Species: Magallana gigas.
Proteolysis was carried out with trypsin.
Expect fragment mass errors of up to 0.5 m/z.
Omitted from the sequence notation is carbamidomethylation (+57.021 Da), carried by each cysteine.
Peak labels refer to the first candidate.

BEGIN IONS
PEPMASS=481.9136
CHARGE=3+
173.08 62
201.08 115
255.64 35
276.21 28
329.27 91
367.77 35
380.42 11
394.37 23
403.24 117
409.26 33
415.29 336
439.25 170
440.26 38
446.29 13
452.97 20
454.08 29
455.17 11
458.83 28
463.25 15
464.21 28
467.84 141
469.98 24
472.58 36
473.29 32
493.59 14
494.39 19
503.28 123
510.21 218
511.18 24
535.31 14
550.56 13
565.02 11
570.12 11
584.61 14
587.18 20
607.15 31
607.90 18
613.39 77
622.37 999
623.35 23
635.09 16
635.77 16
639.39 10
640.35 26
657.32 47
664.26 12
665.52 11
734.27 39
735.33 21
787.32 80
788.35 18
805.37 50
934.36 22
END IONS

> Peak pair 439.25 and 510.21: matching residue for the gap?
The two peaks differ by 70.96; this matches alanine (A), residue mass 71.04.

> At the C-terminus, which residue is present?
Arginine, symbol R.

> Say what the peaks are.
276.21: y2 +TR
439.25: y3 +Y
510.21: y4 +A
255.64: y4(2+)
657.32: y5 +F
329.27: y5(2+)
622.37: y11(2+)
201.08: b2 +TV
787.32: b8
934.36: b9 +F
467.84: b9(2+)
503.28: b10(2+) +A
613.39: y11-18(2+)
458.83: b9-18(2+)
173.08: a2
511.18: y4 isotope
788.35: b8 isotope

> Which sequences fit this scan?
{"TVPVAGDFFAYTR": 0.99}

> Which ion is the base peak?
At m/z 622.37: y11(2+), corresponding to the last 11 residues (PVAGDFFAYTR), charge 2+.

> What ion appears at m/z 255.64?
m/z 255.64 is identified as y4(2+), representing the last 4 residues (AYTR), charge 2+.

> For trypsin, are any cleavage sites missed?
No.

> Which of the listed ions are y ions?
y2, y3, y4, y5 and y11.